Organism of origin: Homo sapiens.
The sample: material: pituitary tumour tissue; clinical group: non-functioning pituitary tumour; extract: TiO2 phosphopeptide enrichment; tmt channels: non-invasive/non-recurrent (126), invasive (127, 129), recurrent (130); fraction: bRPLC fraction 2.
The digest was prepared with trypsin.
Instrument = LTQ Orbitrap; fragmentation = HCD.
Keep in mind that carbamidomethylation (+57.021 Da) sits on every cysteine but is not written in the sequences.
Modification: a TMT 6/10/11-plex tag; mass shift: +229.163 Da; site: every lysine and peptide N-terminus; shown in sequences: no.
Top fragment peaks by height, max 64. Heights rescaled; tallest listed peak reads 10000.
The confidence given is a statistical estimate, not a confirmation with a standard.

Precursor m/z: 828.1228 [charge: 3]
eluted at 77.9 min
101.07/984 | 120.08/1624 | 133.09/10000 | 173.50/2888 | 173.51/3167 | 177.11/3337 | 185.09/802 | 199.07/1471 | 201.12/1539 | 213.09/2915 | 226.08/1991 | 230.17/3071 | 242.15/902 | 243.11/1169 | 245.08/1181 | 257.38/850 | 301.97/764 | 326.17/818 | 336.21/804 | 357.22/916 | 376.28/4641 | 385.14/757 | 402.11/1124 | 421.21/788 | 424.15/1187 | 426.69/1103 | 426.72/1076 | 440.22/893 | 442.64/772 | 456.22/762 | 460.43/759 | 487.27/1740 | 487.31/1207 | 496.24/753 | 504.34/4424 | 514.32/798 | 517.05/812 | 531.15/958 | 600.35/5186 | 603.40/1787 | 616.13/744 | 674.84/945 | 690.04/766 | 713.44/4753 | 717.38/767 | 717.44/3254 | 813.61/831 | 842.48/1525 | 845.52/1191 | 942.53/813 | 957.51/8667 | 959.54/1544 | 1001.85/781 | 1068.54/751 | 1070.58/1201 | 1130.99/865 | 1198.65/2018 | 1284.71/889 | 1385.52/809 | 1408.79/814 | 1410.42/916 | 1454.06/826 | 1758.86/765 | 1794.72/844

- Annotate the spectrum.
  [(376.28, "y1 +K"), (504.34, "y2 +Q"), (603.40, "y3 +V"), (717.44, "y4 +N"), (959.54, "y6 +NQ"), (1284.71, "y9 +PDI"), (487.27, "b2 +QE"), (600.35, "b3 +L"), (713.44, "b4 +I"), (842.48, "b5 +E"), (957.51, "b6 +D"), (1070.58, "b7 +L"), (1198.65, "b8 +Q"), (487.31, "y2-NH3"), (942.53, "y6-NH3"), (185.09, "internal PD-CO"), (213.09, "internal PD"), (242.15, "internal LQ"), (243.11, "internal NQ"), (245.08, "internal ED"), (326.17, "internal PDI"), (440.22, "internal PDIN"), (101.07, "Q immonium"), (230.17, "intact tag")]

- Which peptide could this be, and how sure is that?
  QELIEDLQPDINQNVQK
Estimated probability: 0.99

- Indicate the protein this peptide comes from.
  Protein Hook homolog 1 (HOOK1, Q9UJC3), residues 568 to 584.